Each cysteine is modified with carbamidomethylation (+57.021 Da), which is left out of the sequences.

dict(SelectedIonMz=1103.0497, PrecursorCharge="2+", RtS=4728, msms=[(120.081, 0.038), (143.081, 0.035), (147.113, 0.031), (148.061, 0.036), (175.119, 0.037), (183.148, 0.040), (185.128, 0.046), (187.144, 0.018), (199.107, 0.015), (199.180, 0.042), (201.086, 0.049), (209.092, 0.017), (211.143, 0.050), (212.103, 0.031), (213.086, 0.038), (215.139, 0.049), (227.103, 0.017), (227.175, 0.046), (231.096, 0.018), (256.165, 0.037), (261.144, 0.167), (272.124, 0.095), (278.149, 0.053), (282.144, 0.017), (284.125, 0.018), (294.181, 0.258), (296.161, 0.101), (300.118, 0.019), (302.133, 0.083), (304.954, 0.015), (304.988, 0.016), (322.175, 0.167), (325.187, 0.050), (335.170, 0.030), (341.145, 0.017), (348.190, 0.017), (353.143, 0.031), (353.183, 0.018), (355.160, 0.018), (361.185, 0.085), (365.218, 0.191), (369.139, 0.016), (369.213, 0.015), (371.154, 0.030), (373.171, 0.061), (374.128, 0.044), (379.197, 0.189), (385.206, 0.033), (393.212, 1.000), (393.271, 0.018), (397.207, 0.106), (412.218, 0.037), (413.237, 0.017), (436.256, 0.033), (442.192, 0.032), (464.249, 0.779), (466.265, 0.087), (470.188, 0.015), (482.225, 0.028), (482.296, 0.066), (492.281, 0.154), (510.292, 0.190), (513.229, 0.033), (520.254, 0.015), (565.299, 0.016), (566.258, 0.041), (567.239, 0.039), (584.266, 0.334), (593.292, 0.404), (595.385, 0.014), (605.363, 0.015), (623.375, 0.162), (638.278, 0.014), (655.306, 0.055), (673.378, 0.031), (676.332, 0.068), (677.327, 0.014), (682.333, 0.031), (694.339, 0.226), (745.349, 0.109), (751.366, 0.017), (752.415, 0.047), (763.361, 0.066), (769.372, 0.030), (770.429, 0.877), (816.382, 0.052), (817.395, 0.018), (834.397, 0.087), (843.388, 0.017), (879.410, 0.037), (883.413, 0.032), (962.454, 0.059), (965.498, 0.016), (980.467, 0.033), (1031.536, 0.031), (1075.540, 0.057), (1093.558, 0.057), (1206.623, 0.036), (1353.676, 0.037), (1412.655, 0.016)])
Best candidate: [-17.0265]-QPIAAETSAPINSGDPPTTILE (prob. 99%)
Molecular formula: C96H153N23O36
Monoisotopic mass: 2204.0849 Da
Intensity explained: 77%
Cleavages seen: 11 of 21
Protein's organism: Mus musculus
Annotated peaks:
y_1 148.061
y_2 261.144
y_6 673.378
y_7 770.429
y_13 1353.676
b_2 209.092
b_3 322.175
b_4 393.212
b_5 464.249
b_6 593.292
b_7 694.339
y_7-H2O 752.415
b_7-H2O 676.332
b_8-H2O 763.361
b_9-H2O 834.397
a_3 294.181
a_4 365.218
a_5 436.256
a_6 565.299
internal AA 143.081
internal PI-CO 183.148
internal IA 185.128
internal TI-CO 187.144
internal PT 199.107
internal IL-CO 199.180
internal AE 201.086
internal PI 211.143
internal DP 213.086
internal TI 215.139
internal IL 227.175
internal ET 231.096
internal IAA 256.165
internal AAE 272.124
internal PPT-H2O 278.149
internal AET-H2O 284.125
internal PPT 296.161
internal AET 302.133
internal PIN 325.187
internal SAPI 369.213
internal AAET 373.171
internal NSGD 374.128
internal IAAE 385.206
internal PPTT 397.207
internal PINS 412.218
internal PTTI 413.237
internal PPTTI 510.292
internal PINSGD 584.266
internal PPTTIL 623.375

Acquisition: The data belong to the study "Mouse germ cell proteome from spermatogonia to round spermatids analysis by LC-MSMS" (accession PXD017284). The sample was taken from Mus musculus. Sample details: material: male germ cells; time: round spermatids; fraction: fraction 1. The protease here was trypsin. For these measurements the instrument was Q Exactive HF and fragmentation was done by HCD.